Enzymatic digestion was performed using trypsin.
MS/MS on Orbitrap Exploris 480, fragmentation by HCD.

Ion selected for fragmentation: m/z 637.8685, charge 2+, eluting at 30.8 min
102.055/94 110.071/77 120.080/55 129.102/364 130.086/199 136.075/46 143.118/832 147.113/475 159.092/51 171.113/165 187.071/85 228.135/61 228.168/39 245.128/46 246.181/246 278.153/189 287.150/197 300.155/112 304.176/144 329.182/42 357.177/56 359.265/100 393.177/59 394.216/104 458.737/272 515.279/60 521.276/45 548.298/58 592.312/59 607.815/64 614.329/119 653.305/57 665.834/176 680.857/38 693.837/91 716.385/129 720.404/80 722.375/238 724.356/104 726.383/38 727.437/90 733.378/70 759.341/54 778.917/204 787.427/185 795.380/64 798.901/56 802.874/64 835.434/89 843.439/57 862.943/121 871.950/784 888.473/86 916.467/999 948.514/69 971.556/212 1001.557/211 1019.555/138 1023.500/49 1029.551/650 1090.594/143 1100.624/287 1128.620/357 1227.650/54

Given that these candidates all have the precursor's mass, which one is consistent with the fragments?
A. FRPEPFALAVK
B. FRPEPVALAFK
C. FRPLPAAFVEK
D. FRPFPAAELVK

Select D (FRPFPAAELVK). Matched b and y ions stand at 7 for A, 5 for B, 4 for C and 15 for D.

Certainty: almost certain, 99%
Labelled peaks: 916.467 (b8) | 1029.551 (b9) | 147.113 (y1) | 129.102 (y1-H2O) | 1128.620 (b10) | 1100.624 (a10) | 458.737 (b8²⁺) | 246.181 (y2) | 971.556 (y9) | 1001.557 (a9) | 130.086 (y1-NH3) | 287.150 (b2-NH3) | 787.427 (b7) | 304.176 (b2) | 716.385 (b6) | 394.216 (b7²⁺) | 359.265 (y3) | 102.055 (imm. E) | 727.437 (y7) | 888.473 (a8) | 515.279 (b9²⁺) | 548.298 (b4) | 120.080 (imm. F) | 245.128 (int(PF))